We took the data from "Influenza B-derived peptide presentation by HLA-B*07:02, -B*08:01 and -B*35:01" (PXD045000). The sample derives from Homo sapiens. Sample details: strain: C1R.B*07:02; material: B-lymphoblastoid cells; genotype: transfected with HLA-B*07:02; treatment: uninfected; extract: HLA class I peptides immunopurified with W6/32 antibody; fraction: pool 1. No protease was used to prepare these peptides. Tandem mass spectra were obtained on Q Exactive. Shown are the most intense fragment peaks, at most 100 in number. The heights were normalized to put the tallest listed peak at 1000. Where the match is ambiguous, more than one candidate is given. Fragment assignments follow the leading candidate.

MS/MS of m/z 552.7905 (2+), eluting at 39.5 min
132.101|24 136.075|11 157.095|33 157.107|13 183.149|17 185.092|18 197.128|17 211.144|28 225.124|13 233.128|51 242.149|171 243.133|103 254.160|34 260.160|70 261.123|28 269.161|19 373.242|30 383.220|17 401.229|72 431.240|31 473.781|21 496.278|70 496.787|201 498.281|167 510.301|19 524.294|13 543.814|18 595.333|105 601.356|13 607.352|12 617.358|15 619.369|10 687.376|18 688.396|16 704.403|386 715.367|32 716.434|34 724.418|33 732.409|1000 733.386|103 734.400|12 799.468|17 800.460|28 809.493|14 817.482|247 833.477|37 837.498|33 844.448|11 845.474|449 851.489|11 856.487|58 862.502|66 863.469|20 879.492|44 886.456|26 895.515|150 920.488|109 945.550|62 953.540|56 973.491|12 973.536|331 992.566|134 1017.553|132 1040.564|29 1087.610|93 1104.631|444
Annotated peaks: {"y1 +L": 132.10, "y5": 617.36, "y6 +V": 716.43, "y7 +M(ox)": 863.47, "y8 +G": 920.49, "y9 +P": 1017.55, "b2 +SP": 185.09, "b8": 844.45, "b9 +E": 973.49, "y2-H2O": 243.13, "y7-CH4SO": 799.47, "y8-CH4SO": 856.49, "y9-CH4SO": 953.54, "a2": 157.10}
Top hit: SPGM(ox)VRLSEL
Confidence in the match: probable, 90%
Runners-up: none
Modified residues: oxidation on M4 | Elemental formula: C46H81N13O16S | Precursor error: +1.8 ppm | Bond coverage: 7 of 9 | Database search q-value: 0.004 | Protein match: DnaJ homolog subfamily C member 1 (DNAJC1, Q96KC8) | Observed mass: 1103.566 Da | Residues whose order the peaks leave open: R6-S8